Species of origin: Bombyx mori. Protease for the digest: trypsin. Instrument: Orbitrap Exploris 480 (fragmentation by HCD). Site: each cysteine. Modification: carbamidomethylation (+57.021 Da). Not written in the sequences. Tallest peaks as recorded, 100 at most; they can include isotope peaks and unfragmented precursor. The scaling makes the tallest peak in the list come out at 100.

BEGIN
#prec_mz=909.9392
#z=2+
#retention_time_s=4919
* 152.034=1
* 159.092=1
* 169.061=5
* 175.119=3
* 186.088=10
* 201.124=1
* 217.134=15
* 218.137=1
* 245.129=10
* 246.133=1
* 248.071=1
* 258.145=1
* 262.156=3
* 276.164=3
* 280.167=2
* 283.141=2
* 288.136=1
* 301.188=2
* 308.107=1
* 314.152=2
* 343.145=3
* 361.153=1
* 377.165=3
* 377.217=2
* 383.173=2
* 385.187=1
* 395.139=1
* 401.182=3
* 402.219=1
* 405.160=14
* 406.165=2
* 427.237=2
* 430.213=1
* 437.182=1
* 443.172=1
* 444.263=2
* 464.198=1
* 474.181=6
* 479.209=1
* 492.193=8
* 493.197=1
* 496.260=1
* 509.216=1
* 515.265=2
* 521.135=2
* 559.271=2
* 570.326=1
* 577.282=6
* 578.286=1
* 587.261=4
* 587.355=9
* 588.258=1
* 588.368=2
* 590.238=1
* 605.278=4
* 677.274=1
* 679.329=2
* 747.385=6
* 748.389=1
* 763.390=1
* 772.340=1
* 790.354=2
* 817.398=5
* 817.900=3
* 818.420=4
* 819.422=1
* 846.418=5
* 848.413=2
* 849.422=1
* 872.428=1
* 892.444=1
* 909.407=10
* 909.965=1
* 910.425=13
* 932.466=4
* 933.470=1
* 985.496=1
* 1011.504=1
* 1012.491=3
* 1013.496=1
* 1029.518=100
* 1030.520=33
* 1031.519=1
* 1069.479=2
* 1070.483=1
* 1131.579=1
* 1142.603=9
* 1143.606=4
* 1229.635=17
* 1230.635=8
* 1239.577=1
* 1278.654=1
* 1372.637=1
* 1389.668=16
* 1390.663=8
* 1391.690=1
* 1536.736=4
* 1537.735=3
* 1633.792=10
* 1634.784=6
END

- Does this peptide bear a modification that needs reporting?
  No, none to report.

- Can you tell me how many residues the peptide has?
  16 amino acid residues.

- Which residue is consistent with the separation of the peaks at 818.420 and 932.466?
  The gap comes to 114.046. The residue that fits is asparagine (N), residue mass 114.043.

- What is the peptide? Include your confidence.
  GQPFCSLPNACPLTTR
Estimated probability: 0.99

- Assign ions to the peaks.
  b2-NH3 = 169.061; y1 = 175.119; b2 = 186.088; int. SL = 201.124; int. PF-CO = 217.134; int. PF-CO 13C = 218.137; int. PF = 245.129; int. PF 13C = 246.133; int. CS = 248.071; y2 = 276.164; b3 = 283.141; int. FC = 308.107; int. CSL-H2O = 343.145; int. CSL = 361.153; y3 = 377.217; int. FCS = 395.139; int. PFC = 405.160; int. PFC 13C = 406.165; b4 = 430.213; int. PNAC = 443.172; int. PFCS = 492.193; int. PFCS 13C = 493.197; y9^2 = 515.265; y5-NH3 = 570.326; y5 = 587.355; b5 = 590.238; int. PFCSL = 605.278; b6 = 677.274; y6 = 747.385; y6 13C = 748.389; b7-H2O = 772.340; b7 = 790.354; y14^2 = 817.398; y14^2 13C = 817.900; y7 = 818.420; y7 13C = 819.422; y15-H2O^2 = 872.428; y8 = 932.466; y8 13C = 933.470; y9-H2O = 1011.504; y9-NH3 = 1012.491; y9-NH3 13C = 1013.496; y9 = 1029.518; y9 13C = 1030.520; y9 13C2 = 1031.519; y10 = 1142.603; y10 13C = 1143.606; y11 = 1229.635; y11 13C = 1230.635; y12-NH3 = 1372.637; y12 = 1389.668; y12 13C = 1390.663; y13 = 1536.736; y13 13C = 1537.735; y14 = 1633.792; y14 13C = 1634.784